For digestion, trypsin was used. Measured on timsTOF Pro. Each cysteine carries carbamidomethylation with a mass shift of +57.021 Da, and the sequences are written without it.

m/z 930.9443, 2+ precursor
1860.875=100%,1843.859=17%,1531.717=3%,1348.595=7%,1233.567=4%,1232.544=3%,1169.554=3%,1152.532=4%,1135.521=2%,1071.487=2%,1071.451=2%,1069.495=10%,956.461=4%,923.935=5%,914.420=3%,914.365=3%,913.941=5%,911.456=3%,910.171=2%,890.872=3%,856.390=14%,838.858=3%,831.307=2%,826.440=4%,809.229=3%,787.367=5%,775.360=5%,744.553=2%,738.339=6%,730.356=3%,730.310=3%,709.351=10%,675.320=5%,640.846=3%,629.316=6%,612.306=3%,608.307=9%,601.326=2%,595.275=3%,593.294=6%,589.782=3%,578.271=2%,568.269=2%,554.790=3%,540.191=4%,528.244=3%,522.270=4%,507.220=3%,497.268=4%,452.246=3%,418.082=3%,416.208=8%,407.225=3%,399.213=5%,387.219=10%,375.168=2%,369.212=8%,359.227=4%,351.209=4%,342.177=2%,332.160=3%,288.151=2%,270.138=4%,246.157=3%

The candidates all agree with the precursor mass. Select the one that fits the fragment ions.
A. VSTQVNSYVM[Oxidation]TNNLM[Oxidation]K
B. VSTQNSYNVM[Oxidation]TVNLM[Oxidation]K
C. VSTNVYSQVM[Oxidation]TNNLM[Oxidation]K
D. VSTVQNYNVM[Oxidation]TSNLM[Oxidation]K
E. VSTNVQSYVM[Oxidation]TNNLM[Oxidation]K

Chosen: D (VSTVQNYNVM[Oxidation]TSNLM[Oxidation]K).

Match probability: 99%
Fragment ions: 1860.875: parent; 856.390: y(7); 709.351: y(6); 387.219: b(4); 1069.495: y(9); 608.307: y(5); 416.208: int. STVQ; 369.212: b(4)-H2O; 629.316: b(6); 787.367: y(13)++; 775.360: b(7)-NH3; 270.138: b(3)-H2O; 1152.532: b(10); 497.268: b(5)-H2O; 359.227: a(4); 407.225: y(3); 612.306: b(6)-NH3; 1232.544: y(10); 342.177: int. VQN; 1135.521: b(10)-NH3; 375.168: int. NLM[Oxidation]; 601.326: a(6); 288.151: b(3)